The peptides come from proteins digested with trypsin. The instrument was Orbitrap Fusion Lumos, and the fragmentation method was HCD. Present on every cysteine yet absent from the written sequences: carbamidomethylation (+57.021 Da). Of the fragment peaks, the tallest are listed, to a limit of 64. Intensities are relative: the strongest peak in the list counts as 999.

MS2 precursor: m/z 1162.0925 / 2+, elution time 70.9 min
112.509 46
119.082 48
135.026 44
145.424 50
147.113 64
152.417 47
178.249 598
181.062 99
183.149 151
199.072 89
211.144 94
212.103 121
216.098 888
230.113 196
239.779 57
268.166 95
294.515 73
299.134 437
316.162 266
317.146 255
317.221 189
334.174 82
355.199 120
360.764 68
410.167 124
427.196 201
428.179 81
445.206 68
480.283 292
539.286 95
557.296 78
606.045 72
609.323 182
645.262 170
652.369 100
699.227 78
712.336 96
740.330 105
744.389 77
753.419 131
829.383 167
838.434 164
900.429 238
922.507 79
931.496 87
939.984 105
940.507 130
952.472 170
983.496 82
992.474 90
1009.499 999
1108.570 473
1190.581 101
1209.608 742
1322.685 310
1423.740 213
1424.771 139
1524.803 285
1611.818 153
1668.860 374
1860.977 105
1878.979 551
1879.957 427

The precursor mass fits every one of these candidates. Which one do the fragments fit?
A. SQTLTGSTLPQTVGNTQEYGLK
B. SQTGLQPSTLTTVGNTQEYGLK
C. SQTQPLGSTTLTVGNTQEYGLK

Answer: C

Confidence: almost certain, 99%
Fragment matches: 1009.499 (y9), 216.098 (b2), 1209.608 (y11), 1878.979 (y18), 1108.570 (y10), 299.134 (b3-H2O), 1668.860 (y16), 1322.685 (y12), 480.283 (y4), 1524.803 (y14), 317.146 (b3), 900.429 (b9), 1423.740 (y13), 427.196 (b4-H2O), 230.113 (int(QT)), 317.221 (y3), 609.323 (y5), 952.472 (y8), 838.434 (y7), 1611.818 (y15), 183.149 (int(PL-CO)), 212.103 (int(QT-H2O)), 355.199 (int(PLGS)), 1860.977 (y18-H2O), 939.984 (y18(2+)), 268.166 (int(PLG)), 211.144 (int(PL)), 992.474 (y9-NH3), 199.072 (b2-NH3), 931.496 (y18-NH3(2+)), 334.174 (int(YGL)), 983.496 (b10-H2O), 428.179 (b4-NH3), 557.296 (int(PLGSTT)), 445.206 (b4), 147.113 (y1)